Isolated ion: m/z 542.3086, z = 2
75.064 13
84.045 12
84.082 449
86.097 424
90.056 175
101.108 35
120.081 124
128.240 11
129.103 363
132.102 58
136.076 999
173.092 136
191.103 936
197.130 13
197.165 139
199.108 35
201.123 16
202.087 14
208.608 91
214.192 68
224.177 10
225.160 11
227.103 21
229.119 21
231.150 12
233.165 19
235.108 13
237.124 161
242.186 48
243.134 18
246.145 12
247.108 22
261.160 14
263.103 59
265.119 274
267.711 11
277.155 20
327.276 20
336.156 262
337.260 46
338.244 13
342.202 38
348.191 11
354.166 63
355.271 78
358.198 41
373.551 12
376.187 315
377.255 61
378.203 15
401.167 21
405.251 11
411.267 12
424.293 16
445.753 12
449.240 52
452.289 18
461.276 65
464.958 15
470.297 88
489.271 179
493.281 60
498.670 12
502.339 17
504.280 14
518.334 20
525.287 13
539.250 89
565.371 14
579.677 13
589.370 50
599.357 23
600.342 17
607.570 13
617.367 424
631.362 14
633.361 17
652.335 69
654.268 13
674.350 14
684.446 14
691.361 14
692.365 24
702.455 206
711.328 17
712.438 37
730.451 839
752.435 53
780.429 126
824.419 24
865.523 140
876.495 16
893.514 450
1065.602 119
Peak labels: 90.056 (y1 +A), 191.103 (y2 +T), 354.166 (y3 +Y), 242.186 (b2 +KI), 355.271 (b3 +I), 470.297 (b4 +D), 617.367 (b5 +F), 730.451 (b6 +I), 893.514 (b7 +Y), 173.092 (y2-H2O), 336.156 (y3-H2O), 449.240 (y4-H2O), 824.419 (y7-H2O), 224.177 (b2-H2O), 225.160 (b2-NH3), 337.260 (b3-H2O), 338.244 (b3-NH3), 452.289 (b4-H2O), 599.357 (b5-H2O), 600.342 (b5-NH3), 712.438 (b6-H2O), 876.495 (b7-NH3), 489.271 (b8-NH3^2+), 101.108 (a1), 214.192 (a2), 327.276 (a3), 589.370 (a5), 702.455 (a6), 865.523 (a7), 201.123 (internal ID-CO), 229.119 (internal ID), 233.165 (internal FI-CO), 235.108 (internal DF-CO), 237.124 (internal YT-CO), 247.108 (internal YT-H2O), 261.160 (internal FI), 263.103 (internal DF), 265.119 (internal YT), 277.155 (internal IY), 342.202 (internal IID), 376.187 (internal IDF), 378.203 (internal IYT), 539.250 (internal DFIY), 84.082 (Imm-K-NH3), 86.097 (Imm-L/I), 120.081 (Imm-F), 136.076 (Imm-Y)
Ranked matches: {"KIIDFIYTA": 0.99}
Mods: none; Calculated mass: 1082.6012 Da; Explained intensity: 81%; Cleavages seen: 7 of 8; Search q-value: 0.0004; Order not shown by the fragments: K1-I2

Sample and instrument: Sampled organism(s): Homo sapiens. Survey of the MHC class I immunopeptidome of primary high-grade serous ovarian cancer tumors to find tumor-specific antigens, including those from non-exonic and aberrantly expressed sequences. Each tumor was analysed separately, with some tumors injected twice; there are no treatment or control groups. The sample: material: ovarian tumor tissue; clinical group: high-grade serous ovarian carcinoma; extract: MHC class I immunoprecipitated peptides (W6/32). No protease digestion was performed before the peptides were measured. MS/MS acquired on Q Exactive HF.